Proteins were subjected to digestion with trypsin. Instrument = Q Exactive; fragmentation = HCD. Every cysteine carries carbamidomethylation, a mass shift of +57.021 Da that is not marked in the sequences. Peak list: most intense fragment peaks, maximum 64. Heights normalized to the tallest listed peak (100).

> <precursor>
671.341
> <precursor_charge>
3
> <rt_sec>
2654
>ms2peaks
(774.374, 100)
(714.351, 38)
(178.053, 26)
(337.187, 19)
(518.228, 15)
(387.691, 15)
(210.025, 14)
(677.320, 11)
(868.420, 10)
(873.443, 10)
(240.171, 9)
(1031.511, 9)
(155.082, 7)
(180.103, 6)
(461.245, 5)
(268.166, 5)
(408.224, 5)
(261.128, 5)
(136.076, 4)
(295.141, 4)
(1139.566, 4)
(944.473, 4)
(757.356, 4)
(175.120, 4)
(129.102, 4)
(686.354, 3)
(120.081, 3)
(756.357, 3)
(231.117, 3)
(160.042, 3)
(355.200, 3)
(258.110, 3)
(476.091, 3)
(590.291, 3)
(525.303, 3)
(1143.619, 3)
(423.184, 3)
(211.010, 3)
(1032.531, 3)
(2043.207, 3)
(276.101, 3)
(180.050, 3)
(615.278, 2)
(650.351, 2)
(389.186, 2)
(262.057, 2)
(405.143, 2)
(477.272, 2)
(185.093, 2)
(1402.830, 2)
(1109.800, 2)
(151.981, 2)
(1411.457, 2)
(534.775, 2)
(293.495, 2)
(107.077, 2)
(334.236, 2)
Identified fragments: {"175.12": "y1", "461.25": "y4", "590.29": "y5", "677.32": "y6", "774.37": "y7", "387.69": "y7²⁺", "873.44": "y8", "944.47": "y9", "1031.51": "y10", "261.13": "b2", "389.19": "b3", "518.23": "b4", "615.28": "b5", "714.35": "b6", "868.42": "b8", "1139.57": "b11", "756.36": "y7-H2O", "757.36": "y7-NH3", "650.35": "b6-CH4SO", "686.35": "a6", "155.08": "internal PG", "185.09": "internal PS", "258.11": "internal QE", "268.17": "internal PGI", "276.10": "internal M[Oxidation]Q", "355.20": "internal PGIS", "405.14": "internal M[Oxidation]QE", "525.30": "internal PGISAV"}
Likeliest peptide: LM[Oxidation]QEPVPGISAVPSETNAR (prob. 99%)
Modifications: oxidation on M2
Elemental formula: C85H142N24O30S
Calculated mass: 2011.0044 Da
Intensity explained: 67%
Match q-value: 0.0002
Residues whose order the peaks leave open: L1-M2, P7-G8, T16-A18